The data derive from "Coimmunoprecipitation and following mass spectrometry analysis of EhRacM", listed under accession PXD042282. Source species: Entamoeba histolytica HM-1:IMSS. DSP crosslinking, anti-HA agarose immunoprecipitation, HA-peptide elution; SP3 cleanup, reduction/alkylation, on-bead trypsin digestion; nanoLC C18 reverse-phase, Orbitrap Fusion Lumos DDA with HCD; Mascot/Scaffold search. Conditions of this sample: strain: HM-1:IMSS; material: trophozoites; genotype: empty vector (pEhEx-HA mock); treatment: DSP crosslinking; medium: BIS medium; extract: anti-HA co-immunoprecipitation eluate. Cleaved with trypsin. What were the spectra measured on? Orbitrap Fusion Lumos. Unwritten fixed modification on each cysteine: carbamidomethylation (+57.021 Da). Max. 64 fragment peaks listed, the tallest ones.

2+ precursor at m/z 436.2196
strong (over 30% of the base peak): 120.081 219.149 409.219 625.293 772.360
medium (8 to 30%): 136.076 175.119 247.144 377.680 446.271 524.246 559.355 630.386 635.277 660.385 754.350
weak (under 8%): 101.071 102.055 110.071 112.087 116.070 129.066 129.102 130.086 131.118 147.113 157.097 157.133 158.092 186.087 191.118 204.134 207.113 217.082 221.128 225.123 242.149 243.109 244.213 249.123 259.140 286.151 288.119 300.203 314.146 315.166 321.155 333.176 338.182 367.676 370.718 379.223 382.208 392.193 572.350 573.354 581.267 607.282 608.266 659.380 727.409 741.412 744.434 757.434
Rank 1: VFTDAYR
Reliability: 99%
Modifications: none
Precursor error: +1.2 ppm
Share of listed intensity explained: 69%
From protein: Vesicle-fusing ATPase (EHI_004640, C4LYS4)
Protein positions: 572-578
Organism: Entamoeba histolytica
Precursor neutral mass: 870.425 Da
Order taken from the database: none
Peak annotations: 175.119: y1, 338.182: y2, 409.219: y3, 524.246: y4, 625.293: y5, 772.360: y6, 247.144: b2, 158.092: y1-NH3, 321.155: y2-NH3, 392.193: y3-NH3, 607.282: y5-H2O, 608.266: y5-NH3, 754.350: y6-H2O, 377.680: y6-H2O++, 219.149: a2, 217.082: internal TD, 221.128: internal FT-CO, 249.123: internal FT, 288.119: internal TDA, 112.087: imm R-NH3, 120.081: imm F, 136.076: imm Y
Likely also present: GANALGLTR, 2+, precursor 436.75. Ions: 129.066: b2, 243.109: b3, 314.146: b4, 446.271: y4, 559.355: y5, 744.434: y7